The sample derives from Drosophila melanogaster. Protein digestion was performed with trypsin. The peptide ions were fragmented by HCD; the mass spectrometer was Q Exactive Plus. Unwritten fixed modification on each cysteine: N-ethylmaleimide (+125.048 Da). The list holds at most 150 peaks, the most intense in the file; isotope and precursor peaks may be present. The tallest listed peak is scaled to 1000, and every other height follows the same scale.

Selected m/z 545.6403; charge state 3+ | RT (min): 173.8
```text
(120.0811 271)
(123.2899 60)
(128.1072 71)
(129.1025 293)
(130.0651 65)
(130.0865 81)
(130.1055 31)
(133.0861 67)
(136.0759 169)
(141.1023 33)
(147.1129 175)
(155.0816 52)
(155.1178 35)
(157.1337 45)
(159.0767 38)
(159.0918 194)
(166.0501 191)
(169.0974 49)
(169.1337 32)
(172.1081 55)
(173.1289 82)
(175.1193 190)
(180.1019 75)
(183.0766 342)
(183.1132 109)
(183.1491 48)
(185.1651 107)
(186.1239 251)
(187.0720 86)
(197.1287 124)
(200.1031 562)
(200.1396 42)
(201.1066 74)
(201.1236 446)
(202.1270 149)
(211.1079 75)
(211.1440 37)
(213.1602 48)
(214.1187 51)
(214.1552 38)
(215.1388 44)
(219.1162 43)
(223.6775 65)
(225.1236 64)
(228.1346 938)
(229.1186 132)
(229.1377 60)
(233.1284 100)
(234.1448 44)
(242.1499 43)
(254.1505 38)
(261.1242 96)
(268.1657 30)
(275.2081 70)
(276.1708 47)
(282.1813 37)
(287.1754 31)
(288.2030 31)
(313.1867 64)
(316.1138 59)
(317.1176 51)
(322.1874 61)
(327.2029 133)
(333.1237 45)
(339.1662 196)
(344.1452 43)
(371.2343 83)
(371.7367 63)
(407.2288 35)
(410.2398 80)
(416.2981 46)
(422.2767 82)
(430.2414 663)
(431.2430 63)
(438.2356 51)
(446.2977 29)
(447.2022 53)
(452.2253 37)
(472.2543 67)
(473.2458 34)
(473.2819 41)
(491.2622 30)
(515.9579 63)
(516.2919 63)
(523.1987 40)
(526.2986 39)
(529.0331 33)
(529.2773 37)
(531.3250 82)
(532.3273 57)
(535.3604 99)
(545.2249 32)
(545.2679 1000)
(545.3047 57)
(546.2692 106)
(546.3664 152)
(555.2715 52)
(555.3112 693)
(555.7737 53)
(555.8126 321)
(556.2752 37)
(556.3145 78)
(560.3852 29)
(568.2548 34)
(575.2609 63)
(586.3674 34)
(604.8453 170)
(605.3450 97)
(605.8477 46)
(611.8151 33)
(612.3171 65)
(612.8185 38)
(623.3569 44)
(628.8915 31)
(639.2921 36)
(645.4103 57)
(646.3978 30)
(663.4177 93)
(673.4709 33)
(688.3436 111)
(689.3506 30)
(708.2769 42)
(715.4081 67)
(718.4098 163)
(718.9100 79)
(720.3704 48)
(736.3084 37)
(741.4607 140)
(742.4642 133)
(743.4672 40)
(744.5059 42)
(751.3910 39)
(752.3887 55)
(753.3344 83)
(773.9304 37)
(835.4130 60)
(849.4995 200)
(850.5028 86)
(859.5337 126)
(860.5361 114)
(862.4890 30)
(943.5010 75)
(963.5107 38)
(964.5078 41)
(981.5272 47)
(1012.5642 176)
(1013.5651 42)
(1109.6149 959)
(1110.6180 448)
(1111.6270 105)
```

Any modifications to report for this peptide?
Nope.

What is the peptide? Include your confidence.
AQLNVPYWQIFKK
P(correct): 99%
Next best: none found

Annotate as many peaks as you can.
120.0811 is imm(F), 129.1025 is y(1)-H2O, 130.0865 is y(1)-NH3, 130.1055 is y(1)-H2O+i, 136.0759 is imm(Y), 147.1129 is y(1), 159.0918 is imm(W), 172.1081 is a(2), 183.0766 is b(2)-NH3, 200.1031 is b(2), 201.1066 is b(2)+i, 275.2081 is y(2), 313.1867 is b(3), 327.2029 is internal-LNV, 422.2767 is y(3), 447.2022 is internal-PYW, 526.2986 is b(5), 535.3604 is y(4), 546.2692 is internal-VPYW, 555.3112 is y(8)^2, 555.8126 is y(8)^2+i, 556.3145 is y(8)^2+2i, 575.2609 is internal-PYWQ, 604.8453 is y(9)^2, 605.3450 is y(9)^2+i, 605.8477 is y(9)^2+2i, 623.3569 is b(6), 646.3978 is y(5)-NH3, 663.4177 is y(5), 688.3436 is internal-PYWQI, 689.3506 is internal-PYWQI+i, 718.4098 is y(11)^2, 718.9100 is y(11)^2+i, 773.9304 is y(12)-NH3^2, 835.4130 is internal-PYWQIF, 849.4995 is y(6), 850.5028 is y(6)+i, 1012.5642 is y(7), 1013.5651 is y(7)+i, 1109.6149 is y(8), 1110.6180 is y(8)+i, 1111.6270 is y(8)+2i
Probable second peptide in the scan: HSVQWLKDDLPLPLDKLR, 4+, precursor 544.06. Ions: 175.1193 is y(1), 288.2030 is y(2), 416.2981 is y(3), 452.2253 is b(4), 531.3250 is y(4), 741.4607 is y(6), 751.3910 is b(6)